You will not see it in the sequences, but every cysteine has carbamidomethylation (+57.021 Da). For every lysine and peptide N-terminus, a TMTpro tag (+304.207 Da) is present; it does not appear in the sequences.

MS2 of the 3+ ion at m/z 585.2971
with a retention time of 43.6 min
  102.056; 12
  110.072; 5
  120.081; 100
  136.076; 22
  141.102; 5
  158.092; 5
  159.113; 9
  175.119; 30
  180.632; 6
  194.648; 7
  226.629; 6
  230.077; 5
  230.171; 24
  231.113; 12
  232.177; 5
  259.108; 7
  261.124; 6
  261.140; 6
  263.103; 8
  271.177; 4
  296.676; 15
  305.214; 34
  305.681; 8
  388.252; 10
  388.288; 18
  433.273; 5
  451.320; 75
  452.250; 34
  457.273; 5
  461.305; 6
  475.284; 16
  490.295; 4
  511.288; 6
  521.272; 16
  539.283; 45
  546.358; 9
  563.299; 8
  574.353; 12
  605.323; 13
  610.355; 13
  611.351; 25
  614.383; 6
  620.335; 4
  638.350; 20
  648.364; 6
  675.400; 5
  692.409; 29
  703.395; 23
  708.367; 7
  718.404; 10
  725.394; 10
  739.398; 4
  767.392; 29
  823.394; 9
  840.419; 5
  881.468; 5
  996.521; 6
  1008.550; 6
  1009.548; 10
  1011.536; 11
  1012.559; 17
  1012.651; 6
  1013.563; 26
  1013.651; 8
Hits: {"M(ox)SVEFDNCK": "99%"}
Elemental formula: C62[13C]14H122N14[15N]4O24S2
Intensity explained: 56%
Bond coverage: 8 of 8
Neutral mass: 1752.869 Da
Residues the ladder does not order: none
Peak labels: 120.081 F immonium, 451.320 y1, 539.283 b2, 452.250 b1, 305.214 cleaved tag, 767.392 b4, 611.351 y2, 703.395 b4-CH4SO, 638.350 b3, 475.284 b2-CH4SO, 521.272 b2-H2O, 610.355 a3, 102.056 E immonium, 574.353 b3-CH4SO, 725.394 y3, 823.394 y4-NH3, 263.103 internal-FD, 708.367 y3-NH3, 511.288 a2, 230.077 internal-DN, 840.419 y4, 620.335 b3-H2O, 739.398 a4

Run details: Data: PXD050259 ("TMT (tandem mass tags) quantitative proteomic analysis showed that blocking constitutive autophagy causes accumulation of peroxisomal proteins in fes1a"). Sample species: Arabidopsis thaliana. Experimental condition: material: seedlings; medium: MS solid medium. Protease used: trypsin. Acquisition details: instrument Q Exactive HF, fragmentation HCD.